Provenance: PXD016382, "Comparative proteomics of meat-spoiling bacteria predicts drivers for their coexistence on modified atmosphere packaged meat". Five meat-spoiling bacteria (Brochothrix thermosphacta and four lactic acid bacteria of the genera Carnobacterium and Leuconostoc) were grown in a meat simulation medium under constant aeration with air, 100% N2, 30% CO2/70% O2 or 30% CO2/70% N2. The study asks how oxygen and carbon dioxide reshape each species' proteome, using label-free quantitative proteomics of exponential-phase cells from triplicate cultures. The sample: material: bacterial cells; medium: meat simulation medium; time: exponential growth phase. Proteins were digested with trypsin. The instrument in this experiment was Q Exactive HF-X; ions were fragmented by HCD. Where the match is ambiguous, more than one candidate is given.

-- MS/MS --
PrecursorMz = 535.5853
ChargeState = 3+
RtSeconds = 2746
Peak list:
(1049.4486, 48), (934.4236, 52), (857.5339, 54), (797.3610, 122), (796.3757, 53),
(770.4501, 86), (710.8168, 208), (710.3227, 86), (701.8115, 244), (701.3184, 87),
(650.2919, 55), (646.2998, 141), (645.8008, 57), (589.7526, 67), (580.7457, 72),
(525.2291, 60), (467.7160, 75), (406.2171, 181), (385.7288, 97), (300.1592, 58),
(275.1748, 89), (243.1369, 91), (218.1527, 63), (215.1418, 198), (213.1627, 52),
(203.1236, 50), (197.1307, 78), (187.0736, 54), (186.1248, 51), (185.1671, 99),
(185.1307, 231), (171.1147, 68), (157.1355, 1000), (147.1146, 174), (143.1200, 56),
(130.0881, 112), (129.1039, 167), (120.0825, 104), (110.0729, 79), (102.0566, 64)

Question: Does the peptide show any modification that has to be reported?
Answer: Yes, deamidation on N10.

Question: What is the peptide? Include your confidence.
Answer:
1. AIELEDHFEN[+0.9840]MGAK (high)

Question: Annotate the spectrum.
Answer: {"imm. E": 102.0566, "imm. H": 110.0729, "imm. F": 120.0825, "y1-18": 129.1039, "y1-17": 130.0881, "y1": 147.1146, "a2": 157.1355, "b2": 185.1307, "int. IE-28": 215.1418, "y2": 218.1527, "int. IE": 243.1369, "y3": 275.1748, "y4": 406.2171, "y8^2": 467.7160, "y9^2": 525.2291, "y10-18^2": 580.7457, "y10^2": 589.7526, "y11^2": 646.2998, "y6": 650.2919, "y12-18^2": 701.8115, "y12^2": 710.8168, "y7": 797.3610, "y8": 934.4236, "y9": 1049.4486}

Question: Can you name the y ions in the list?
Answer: y1, y2, y3, y4, y6, y7, y8, y9, y10, y11 and y12.

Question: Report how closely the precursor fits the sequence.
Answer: The calculated value is m/z 535.5802, and the resulting error is +9.5 ppm.